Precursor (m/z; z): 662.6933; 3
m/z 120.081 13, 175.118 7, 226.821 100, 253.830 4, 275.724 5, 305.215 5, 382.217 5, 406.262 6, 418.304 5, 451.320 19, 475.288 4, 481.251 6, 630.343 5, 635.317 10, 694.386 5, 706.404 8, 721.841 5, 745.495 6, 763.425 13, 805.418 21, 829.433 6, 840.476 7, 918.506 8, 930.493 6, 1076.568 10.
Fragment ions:
m/z 175.118: y1+
m/z 635.317: y5+
m/z 805.418: y7+
m/z 918.506: y8+
m/z 1076.568: y10+
m/z 406.262: b1+
m/z 706.404: b4+
m/z 763.425: b5+
m/z 120.081: F immonium
m/z 305.215: tag ion
Proposed peptide: (tmtpro)-TSVNGFSALGLVEMTR
Confidence: near certain
Could also be: none
Formula: C80[13C]7H145N21[15N]2O27S
Theoretical neutral mass: 1985.0577 Da
Error: +0.2 ppm
Explained intensity: 35%
Bonds covered: 8 of 15
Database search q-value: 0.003

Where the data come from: The proteins underwent trypsin digestion. Tandem mass spectra were obtained on Orbitrap Fusion Lumos.